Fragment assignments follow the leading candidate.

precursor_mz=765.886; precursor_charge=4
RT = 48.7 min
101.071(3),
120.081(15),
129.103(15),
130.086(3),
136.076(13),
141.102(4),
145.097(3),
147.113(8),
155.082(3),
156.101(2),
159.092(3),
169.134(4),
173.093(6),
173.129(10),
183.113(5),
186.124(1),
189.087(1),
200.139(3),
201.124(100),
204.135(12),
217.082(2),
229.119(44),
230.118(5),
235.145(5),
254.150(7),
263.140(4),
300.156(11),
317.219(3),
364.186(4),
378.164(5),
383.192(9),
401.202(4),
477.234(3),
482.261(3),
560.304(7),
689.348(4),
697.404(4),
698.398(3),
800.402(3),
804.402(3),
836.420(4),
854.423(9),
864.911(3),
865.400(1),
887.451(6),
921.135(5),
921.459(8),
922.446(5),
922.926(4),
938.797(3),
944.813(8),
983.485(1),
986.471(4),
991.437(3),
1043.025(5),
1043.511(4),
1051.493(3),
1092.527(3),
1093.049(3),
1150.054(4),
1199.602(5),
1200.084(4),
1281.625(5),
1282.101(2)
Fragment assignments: y1 at 147.113; y2 at 204.135; y3 at 317.219; y6 at 560.304; y7 at 689.348; y8 at 836.420; y10 at 1051.493; y16^2 at 864.911; y18^2 at 986.471; y19^2 at 1043.025; y21^2 at 1150.054; y22^2 at 1199.602; y23^3 at 854.423; y24^3 at 887.451; y25^3 at 921.135; y26^3 at 944.813; b2 at 229.119; b3 at 300.156; b4 at 401.202; y1-18 at 129.103; y1-17 at 130.086; y2-18 at 186.124; b4-18 at 383.192; b5-18 at 482.261; a2 at 201.124; int(AT-28) at 145.097; int(AT-18) at 155.082; int(AT) at 173.093; int(VY-28) at 235.145; int(VY) at 263.140; int(TVY) at 364.186; int(YVD) at 378.164; int(VYVD) at 477.234; imm. Q at 101.071; imm. F at 120.081; imm. Y at 136.076
Top hit: DLATVYVDVLKDSGRDYVSQFEGS(fo)ALGK
Certainty: high
Also possible: n/a
Modifications: formylation on S24; Molecular formula: C135H210N34O47; Matched intensity: 76%; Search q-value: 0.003; Protein: Apolipoprotein A-I (APOA1, P02647); Location: 37-64; Protein's organism: Homo sapiens; Neutral mass: 3059.515 Da

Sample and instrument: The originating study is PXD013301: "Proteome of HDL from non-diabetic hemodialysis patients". Species sampled: Homo sapiens. Sample details: material: HDL from plasma; clinical group: hemodialysis, non-diabetic. Digestion was done with trypsin. MS used: Q Exactive.